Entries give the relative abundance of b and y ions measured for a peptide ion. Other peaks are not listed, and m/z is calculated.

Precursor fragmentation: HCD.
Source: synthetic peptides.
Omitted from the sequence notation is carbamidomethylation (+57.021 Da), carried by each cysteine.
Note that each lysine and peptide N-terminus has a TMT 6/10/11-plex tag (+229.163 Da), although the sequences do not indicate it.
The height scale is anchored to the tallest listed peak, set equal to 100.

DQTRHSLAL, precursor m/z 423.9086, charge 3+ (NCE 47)
-----
365.706 (100) "b(4)^2+"
132.102 (79) "y(1)"
345.197 (78) "b(1)"
473.256 (46) "b(2)"
574.303 (31) "b(3)"
203.139 (18) "y(2)"
434.235 (18) "b(5)^2+"
730.405 (15) "b(4)"
477.751 (14) "b(6)^2+"
954.495 (2) "b(6)"
534.293 (1) "b(7)^2+"
-----

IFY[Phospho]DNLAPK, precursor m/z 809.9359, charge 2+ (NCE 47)
-----
473.328 (100) "y(2)"
343.254 (77) "b(1)"
376.276 (43) "y(1)"
490.323 (30) "b(2)"
962.422 (20) "b(5)"
848.379 (19) "b(4)"
544.366 (13) "y(3)"
733.352 (5) "b(3)"
1075.506 (3) "b(6)"
657.450 (2) "y(4)"
771.493 (1) "y(5)"
1146.543 (1) "b(7)"
-----

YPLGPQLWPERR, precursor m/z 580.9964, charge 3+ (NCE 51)
-----
393.234 (100) "b(1)"
175.119 (58) "y(1)"
660.392 (45) "b(4)"
603.370 (22) "b(3)"
490.286 (17) "b(2)"
166.114 (10) "y(2)^2+"
557.315 (7) "y(4)"
541.299 (5) "y(8)^2+"
279.161 (4) "y(4)^2+"
331.220 (4) "y(2)"
885.503 (3) "b(6)"
743.395 (1) "y(5)"
-----

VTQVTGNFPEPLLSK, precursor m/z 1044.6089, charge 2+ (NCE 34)
-----
786.529 (100) "y(5)"
1012.624 (95) "y(7)"
1076.594 (75) "b(8)"
558.345 (62) "b(3)"
657.413 (59) "b(4)"
463.308 (54) "y(2)"
929.525 (52) "b(7)"
329.239 (41) "b(1)"
758.461 (37) "b(5)"
1431.804 (35) "y(11)"
376.276 (34) "y(1)"
1302.689 (32) "b(10)"
576.392 (31) "y(3)"
1330.757 (24) "y(10)"
430.286 (23) "b(2)"
1159.692 (21) "y(8)"
815.482 (17) "b(6)"
1530.873 (10) "y(12)"
1273.735 (8) "y(9)"
1512.826 (8) "b(12)"
915.571 (5) "y(6)"
1173.646 (5) "b(9)"
1625.910 (5) "b(13)"
689.476 (4) "y(4)"
1658.932 (4) "y(13)"
-----

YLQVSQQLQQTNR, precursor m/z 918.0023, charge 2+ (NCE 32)
-----
634.376 (100) "b(3)"
393.234 (98) "b(1)"
1102.560 (95) "y(9)"
506.318 (71) "b(2)"
1329.687 (68) "y(11)"
1442.771 (66) "y(12)"
733.445 (54) "b(4)"
1201.628 (53) "y(10)"
1076.594 (40) "b(7)"
175.119 (34) "y(1)"
1189.678 (26) "b(8)"
887.469 (24) "y(7)"
948.535 (24) "b(6)"
820.477 (22) "b(5)"
1317.736 (22) "b(9)"
1015.528 (20) "y(8)"
646.327 (19) "y(5)"
759.411 (19) "y(6)"
518.268 (16) "y(4)"
289.162 (12) "y(2)"
1445.795 (12) "b(10)"
390.210 (11) "y(3)"
-----

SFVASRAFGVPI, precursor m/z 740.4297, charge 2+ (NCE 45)
-----
229.155 (100) "y(2)"
563.339 (60) "b(3)"
464.271 (44) "b(2)"
634.376 (42) "b(4)"
317.202 (41) "b(1)"
721.408 (22) "b(5)"
576.822 (16) "b(9)^2+"
439.258 (15) "b(6)^2+"
917.520 (7) "y(9)"
1152.636 (7) "b(9)"
1016.589 (5) "y(10)"
1163.657 (4) "y(11)"
-----

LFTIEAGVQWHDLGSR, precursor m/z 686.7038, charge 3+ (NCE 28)
-----
684.342 (100) "y(6)"
961.556 (65) "b(7)"
432.257 (64) "y(4)"
870.422 (64) "y(7)"
547.283 (52) "y(5)"
342.675 (51) "y(6)^2+"
435.714 (49) "y(7)^2+"
613.307 (47) "y(11)^2+"
833.497 (41) "b(5)"
704.454 (38) "b(4)"
998.480 (37) "y(8)"
577.789 (33) "y(10)^2+"
813.927 (33) "b(12)^2+"
549.278 (27) "y(9)^2+"
499.744 (26) "y(8)^2+"
1060.624 (26) "b(8)"
319.172 (23) "y(3)"
591.370 (23) "b(3)"
904.534 (20) "b(6)"
1188.683 (20) "b(9)"
756.414 (19) "b(11)^2+"
343.254 (16) "b(1)"
175.119 (15) "y(1)"
1154.570 (9) "y(10)"
490.323 (8) "b(2)"
262.151 (6) "y(2)"
1225.607 (6) "y(11)"
898.980 (5) "b(14)^2+"
942.496 (5) "b(15)^2+"
677.829 (4) "y(12)^2+"
734.371 (4) "y(13)^2+"
1374.762 (3) "b(10)"
-----

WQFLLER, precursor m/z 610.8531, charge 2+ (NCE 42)
-----
175.119 (100) "y(1)"
544.308 (67) "b(2)"
691.377 (64) "b(3)"
804.461 (33) "b(4)"
416.250 (26) "b(1)"
805.457 (26) "y(6)"
677.398 (11) "y(5)"
417.246 (10) "y(3)"
304.162 (9) "y(2)"
917.545 (8) "b(5)"
530.330 (7) "y(4)"
-----

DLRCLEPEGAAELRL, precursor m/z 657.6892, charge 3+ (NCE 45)
-----
345.197 (100) "b(1)"
288.203 (96) "y(2)"
650.332 (69) "b(9)^2+"
757.393 (68) "y(13)^2+"
401.287 (57) "y(3)"
508.773 (55) "b(6)^2+"
842.432 (53) "b(13)^2+"
685.850 (50) "b(10)^2+"
307.695 (47) "b(3)^2+"
729.425 (43) "y(7)"
955.521 (39) "y(9)"
458.281 (31) "b(2)"
621.821 (27) "b(8)^2+"
387.710 (24) "b(4)^2+"
721.369 (19) "b(11)^2+"
858.468 (14) "y(8)"
444.252 (11) "b(5)^2+"
614.382 (11) "b(3)"
785.890 (11) "b(12)^2+"
813.935 (11) "y(14)^2+"
557.300 (9) "b(7)^2+"
1016.540 (8) "b(6)"
132.102 (7) "y(1)"
601.367 (7) "y(5)"
1084.563 (6) "y(10)"
530.330 (5) "y(4)"
1357.678 (4) "y(12)"
599.327 (3) "y(11)^2+"
1197.647 (3) "y(11)"
887.497 (2) "b(5)"
-----

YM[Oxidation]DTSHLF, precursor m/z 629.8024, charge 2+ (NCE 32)
-----
843.376 (100) "b(5)"
490.721 (76) "b(6)^2+"
756.344 (26) "b(4)"
655.296 (20) "b(3)"
980.435 (17) "b(6)"
547.263 (16) "b(7)^2+"
279.170 (9) "y(2)"
416.229 (8) "y(3)"
393.234 (4) "b(1)"
604.309 (4) "y(5)"
166.086 (3) "y(1)"
540.269 (3) "b(2)"
503.261 (2) "y(4)"
-----